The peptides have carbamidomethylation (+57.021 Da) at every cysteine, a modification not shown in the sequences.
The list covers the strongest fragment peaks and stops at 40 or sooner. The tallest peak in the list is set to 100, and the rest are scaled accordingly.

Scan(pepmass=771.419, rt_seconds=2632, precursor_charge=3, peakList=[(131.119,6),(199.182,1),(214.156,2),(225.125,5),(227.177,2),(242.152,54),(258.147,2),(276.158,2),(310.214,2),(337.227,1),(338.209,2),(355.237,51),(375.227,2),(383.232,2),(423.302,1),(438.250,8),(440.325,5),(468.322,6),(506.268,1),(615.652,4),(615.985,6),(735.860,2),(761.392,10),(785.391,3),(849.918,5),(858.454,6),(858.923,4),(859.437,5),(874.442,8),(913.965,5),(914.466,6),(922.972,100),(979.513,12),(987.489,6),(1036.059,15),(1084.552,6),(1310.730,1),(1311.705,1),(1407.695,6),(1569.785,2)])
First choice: LQLLPPSRPPPEPEPGTMVEK
Estimated probability: 0.99
Theoretical neutral mass: 2311.2246 Da | Bonds covered: 10 of 20
Peaks accounted for:
y17 2+ 922.972
b2 242.152
b3 355.237
y19 2+ 1036.059
y18 2+ 979.513
y7 761.392
y16 2+ 874.442
internal-PPSR 438.250
y17-NH3 2+ 914.466
b4 468.322
y9 987.489
y13 1407.695
b2-NH3 225.125
y17-H2O 2+ 913.965
a4 440.325
y3 375.227
y2 276.158
y2-H2O 258.147
a2 214.156
b3-NH3 338.209
internal-LL 227.177
internal-LL-CO 199.182
b3-H2O 337.227
y4 506.268

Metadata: The sample was taken from Homo sapiens. The digestion used trypsin. Fragmentation used: HCD.